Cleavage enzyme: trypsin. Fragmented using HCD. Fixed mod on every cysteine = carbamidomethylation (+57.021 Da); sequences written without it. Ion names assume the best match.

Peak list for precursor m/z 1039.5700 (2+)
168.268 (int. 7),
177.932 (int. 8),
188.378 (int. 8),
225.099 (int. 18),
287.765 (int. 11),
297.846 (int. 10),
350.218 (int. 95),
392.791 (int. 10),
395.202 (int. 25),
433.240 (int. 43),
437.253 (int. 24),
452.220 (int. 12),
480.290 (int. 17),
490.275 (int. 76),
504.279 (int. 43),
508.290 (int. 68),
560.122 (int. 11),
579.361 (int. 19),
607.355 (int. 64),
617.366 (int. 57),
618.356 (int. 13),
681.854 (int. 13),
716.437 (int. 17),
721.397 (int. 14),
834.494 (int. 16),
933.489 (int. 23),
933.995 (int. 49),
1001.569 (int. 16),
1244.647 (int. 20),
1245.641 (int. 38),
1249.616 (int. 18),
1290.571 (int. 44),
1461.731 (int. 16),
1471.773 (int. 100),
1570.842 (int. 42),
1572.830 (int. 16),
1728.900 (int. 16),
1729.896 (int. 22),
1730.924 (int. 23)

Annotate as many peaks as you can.
y4 (433.240), y5 +A (504.279), y6 +L (617.366), y7 +V (716.437), y10 +GDI (1001.569), y12 +NE (1244.647), y15 +GGI (1471.773), y16 +V (1570.842), y18 +SA (1728.900), y19^2+ +H (933.489), b3 +VIH (350.218), b4 +S (437.253), b5 +A (508.290), b6 +V (607.355), b8 +GG (721.397), b9 +I (834.494), b13 (1249.616), b14^2+ +I (681.854), b5-H2O (490.275), a5 (480.290), a6 (579.361), int(HS) (225.099), int(HSAV) (395.202), y19^2+ M+1 (933.995), y18 M+1 (1729.896)

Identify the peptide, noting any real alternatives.
* VIHSAVGGINEGDIVLANTAK | high

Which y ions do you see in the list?
y4, y5, y6, y7, y10, y12, y15, y16, y18 and y19.